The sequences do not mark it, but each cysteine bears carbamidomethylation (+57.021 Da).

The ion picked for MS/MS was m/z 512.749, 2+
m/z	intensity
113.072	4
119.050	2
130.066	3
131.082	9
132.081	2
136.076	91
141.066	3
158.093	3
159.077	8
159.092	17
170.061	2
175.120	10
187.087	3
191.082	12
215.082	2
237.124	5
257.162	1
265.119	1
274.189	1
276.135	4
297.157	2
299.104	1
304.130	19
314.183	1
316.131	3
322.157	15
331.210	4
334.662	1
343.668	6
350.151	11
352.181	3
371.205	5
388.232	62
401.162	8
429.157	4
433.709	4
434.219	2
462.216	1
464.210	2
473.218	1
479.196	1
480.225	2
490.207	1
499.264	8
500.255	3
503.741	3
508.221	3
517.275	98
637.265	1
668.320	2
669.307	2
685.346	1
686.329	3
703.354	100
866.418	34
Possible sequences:
1. GTYWEGGVR (almost certain)
Mods: none
Formula: C46H65N13O14
Theoretical neutral mass: 1023.4774 Da
Cleavages seen: 7 of 8
Protein: Arylsulfatase I (ARSI, Q5FYB1)
Position in protein: 316-324
Observed mass: 1023.483 Da
Explained peaks: 175.120 y1, 274.189 y2, 331.210 y3, 388.232 y4, 517.275 y5, 703.354 y6, 352.181 y6++, 866.418 y7, 433.709 y7++, 159.077 b2, 508.221 b4, 637.265 b5, 158.093 y1-NH3, 257.162 y2-NH3, 314.183 y3-NH3, 371.205 y4-NH3, 499.264 y5-H2O, 685.346 y6-H2O, 686.329 y6-NH3, 343.668 y6-NH3++, 141.066 b2-H2O, 304.130 b3-H2O, 490.207 b4-H2O, 131.082 a2, 480.225 a4, 503.741 prec-H2O++, 237.124 int. TY-CO, 265.119 int. TY, 316.131 int. WE, 322.157 int. YW-CO, 350.151 int. YW, 479.196 int. YWE, 136.076 imm(Y), 159.092 imm(W)

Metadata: Sample source (organism): Homo sapiens. Enzyme used for proteolysis: trypsin. Peptide fragmentation: HCD.